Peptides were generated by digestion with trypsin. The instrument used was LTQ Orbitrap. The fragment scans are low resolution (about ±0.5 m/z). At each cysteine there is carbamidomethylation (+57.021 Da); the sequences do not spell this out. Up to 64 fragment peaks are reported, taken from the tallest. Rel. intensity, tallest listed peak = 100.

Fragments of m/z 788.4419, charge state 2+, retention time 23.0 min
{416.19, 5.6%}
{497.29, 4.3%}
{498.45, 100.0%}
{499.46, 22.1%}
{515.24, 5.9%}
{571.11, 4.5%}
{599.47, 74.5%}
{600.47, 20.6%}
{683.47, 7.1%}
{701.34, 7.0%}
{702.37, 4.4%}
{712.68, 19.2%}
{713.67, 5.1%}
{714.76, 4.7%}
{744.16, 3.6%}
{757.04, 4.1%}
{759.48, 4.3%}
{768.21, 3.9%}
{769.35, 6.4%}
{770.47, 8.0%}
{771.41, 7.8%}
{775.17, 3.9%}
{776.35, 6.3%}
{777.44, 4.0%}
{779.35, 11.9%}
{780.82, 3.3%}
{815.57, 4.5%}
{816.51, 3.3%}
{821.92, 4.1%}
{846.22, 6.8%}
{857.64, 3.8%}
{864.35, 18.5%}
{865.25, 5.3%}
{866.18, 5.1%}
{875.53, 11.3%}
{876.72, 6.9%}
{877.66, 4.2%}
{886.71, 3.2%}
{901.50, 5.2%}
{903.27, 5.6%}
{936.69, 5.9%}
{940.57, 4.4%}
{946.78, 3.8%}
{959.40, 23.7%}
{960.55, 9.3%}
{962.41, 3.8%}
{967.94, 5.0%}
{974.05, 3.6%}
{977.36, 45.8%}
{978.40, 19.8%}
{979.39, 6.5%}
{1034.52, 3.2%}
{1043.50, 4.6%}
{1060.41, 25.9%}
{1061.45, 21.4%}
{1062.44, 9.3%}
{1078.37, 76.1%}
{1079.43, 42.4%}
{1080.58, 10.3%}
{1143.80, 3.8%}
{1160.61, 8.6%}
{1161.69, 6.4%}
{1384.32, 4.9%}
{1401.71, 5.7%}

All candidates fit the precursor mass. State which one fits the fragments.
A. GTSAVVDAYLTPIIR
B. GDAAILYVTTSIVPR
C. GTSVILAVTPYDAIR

Best fit: A

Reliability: 0.99
Marked peaks:
- 416.19: b5
- 497.29: b6-H2O
- 498.45: y4
- 499.46: y4 M+1
- 515.24: b6
- 599.47: y5
- 600.47: y5 M+1
- 701.34: b8
- 712.68: y6
- 713.67: y6 M+1
- 779.35: precursor-H2O^2
- 857.64: y7-H2O
- 864.35: b9
- 865.25: b9 M+1
- 875.53: y7
- 876.72: y7 M+1
- 959.40: b10-H2O
- 960.55: b10-H2O M+1
- 977.36: b10
- 978.40: b10 M+1
- 1043.50: y9-H2O
- 1060.41: b11-H2O
- 1078.37: b11
- 1079.43: b11 M+1
- 1160.61: y10
- 1161.69: y10 M+1
- 1401.71: b14